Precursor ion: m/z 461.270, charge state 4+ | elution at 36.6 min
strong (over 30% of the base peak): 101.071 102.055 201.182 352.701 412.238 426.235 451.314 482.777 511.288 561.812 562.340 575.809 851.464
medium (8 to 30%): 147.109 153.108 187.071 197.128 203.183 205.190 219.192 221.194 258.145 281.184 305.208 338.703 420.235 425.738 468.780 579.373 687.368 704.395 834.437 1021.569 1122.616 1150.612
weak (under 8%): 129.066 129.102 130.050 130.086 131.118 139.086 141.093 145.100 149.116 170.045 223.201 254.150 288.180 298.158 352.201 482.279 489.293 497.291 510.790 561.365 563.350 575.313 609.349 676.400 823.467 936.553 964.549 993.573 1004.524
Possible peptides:
* [+304.2054]-RNEFLGELQK[+304.2054] (0.99)
Modified residues: an iTRAQ 8-plex tag on the N-terminus and an iTRAQ 8-plex tag on K10; Molecular formula: C68[13C]14H136N22[15N]2O23; Calculated mass: 1841.0621 Da; Intensity explained: 59%; Backbone bonds with an ion: 8 of 9; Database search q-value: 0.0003; Precursor neutral mass: 1841.051 Da
Annotated peaks: imm(Q) 101.071 | imm(E) 102.055 | GE internal 187.071 | b2(2+) 288.180 | b3(2+) 352.701 | b4(2+) 426.235 | y1 451.314 | b5(2+) 482.777 | b6(2+) 511.288 | y2-H2O 561.365 | b7(2+) 575.809 | y2 579.373 | a3 676.400 | b3-NH3 687.368 | b3 704.395 | a4 823.467 | b4-NH3 834.437 | b4 851.464 | a5 936.553 | b5 964.549 | a6 993.573 | b6 1021.569 | a7 1122.616 | b7 1150.612

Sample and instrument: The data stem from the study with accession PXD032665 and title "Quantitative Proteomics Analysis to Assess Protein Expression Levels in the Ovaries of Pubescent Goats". The origin of the sample is Capra hircus. Experimental condition: strain: Anhui white goat; material: ovary; itraq mix: prepubertal and pubertal ovaries. Proteins were cut into peptides with trypsin. Spectra were acquired on Q Exactive HF.